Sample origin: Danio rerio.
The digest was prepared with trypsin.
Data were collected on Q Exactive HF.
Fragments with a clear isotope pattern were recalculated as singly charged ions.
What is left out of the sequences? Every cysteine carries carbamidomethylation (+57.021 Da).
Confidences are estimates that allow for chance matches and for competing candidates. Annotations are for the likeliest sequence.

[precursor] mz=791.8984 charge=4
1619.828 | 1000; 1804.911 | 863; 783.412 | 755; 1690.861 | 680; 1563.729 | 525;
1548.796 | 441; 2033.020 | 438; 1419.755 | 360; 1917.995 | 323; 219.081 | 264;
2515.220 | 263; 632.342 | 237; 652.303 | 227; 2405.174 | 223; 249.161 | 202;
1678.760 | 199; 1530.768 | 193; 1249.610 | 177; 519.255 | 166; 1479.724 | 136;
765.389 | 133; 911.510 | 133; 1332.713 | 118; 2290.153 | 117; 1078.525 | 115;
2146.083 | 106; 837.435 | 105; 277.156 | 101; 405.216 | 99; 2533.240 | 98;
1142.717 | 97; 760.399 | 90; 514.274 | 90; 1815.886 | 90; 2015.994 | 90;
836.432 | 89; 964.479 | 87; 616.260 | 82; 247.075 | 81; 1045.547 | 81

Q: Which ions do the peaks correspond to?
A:
514.27 y5
783.41 y8
911.51 y9
1332.71 y13
1419.76 y14
1548.80 y15
1619.83 y16
1690.86 y17
1804.91 y18
1918.00 y19
2033.02 y20
2146.08 y21
2290.15 y23
2405.17 y24
2533.24 y25
277.16 b2
405.22 b3
519.26 b4
632.34 b5
760.40 b6
1530.77 y15-H2O
2015.99 y20-NH3
2515.22 y25-H2O
249.16 a2

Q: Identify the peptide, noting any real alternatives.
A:
1) IYQNIQDGSLDLNAAESGVQHKPTAPQGGR (confidence 99%)

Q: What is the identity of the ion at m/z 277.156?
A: mz=277.156; ion=b2; description=the first 2 residues (IY), charge 1+

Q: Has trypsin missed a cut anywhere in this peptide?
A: No.